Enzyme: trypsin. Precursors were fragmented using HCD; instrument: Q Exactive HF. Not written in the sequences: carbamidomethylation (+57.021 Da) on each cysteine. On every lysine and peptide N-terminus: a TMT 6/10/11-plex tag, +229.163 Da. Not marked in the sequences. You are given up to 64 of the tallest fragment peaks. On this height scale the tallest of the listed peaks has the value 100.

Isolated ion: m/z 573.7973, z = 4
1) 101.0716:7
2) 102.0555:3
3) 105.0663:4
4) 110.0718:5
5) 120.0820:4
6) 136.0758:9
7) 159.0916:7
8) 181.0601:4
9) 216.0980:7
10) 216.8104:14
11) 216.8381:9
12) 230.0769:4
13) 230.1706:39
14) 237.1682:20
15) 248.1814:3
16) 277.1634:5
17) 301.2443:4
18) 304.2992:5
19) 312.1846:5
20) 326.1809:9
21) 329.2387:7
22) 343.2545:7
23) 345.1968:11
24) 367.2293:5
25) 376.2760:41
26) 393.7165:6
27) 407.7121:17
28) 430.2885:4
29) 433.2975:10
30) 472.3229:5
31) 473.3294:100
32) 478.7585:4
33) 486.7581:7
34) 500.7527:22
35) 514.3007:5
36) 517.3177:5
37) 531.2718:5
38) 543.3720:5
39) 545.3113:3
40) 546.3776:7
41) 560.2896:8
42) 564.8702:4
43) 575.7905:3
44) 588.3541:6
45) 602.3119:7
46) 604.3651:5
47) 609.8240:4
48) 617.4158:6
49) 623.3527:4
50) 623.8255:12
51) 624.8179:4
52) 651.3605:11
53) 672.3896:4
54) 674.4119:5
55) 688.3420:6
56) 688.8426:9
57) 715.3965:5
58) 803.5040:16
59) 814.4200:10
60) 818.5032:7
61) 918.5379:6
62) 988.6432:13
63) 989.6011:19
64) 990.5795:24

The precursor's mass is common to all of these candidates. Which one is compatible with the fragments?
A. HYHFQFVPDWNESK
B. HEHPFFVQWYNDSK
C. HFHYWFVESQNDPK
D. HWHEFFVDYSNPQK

Pick C, HFHYWFVESQNDPK.

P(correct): 99%
Assignments: y1+ (376.2760) | y2+ (473.3294) | y2++ (237.1682) | y3+ (588.3541) | b1+ (367.2293) | b2+ (514.3007) | b3+ (651.3605) | b3++ (326.1809) | b4+ (814.4200) | b4++ (407.7121) | b5++ (500.7527) | b7++ (623.8255) | b8++ (688.3420) | int(SQ) (216.0980) | int(ND) (230.0769) | Q immonium (101.0716) | E immonium (102.0555) | H immonium (110.0718) | F immonium (120.0820) | Y immonium (136.0758) | W immonium (159.0916) | cleaved tag (230.1706) | b8++ M+1 (688.8426)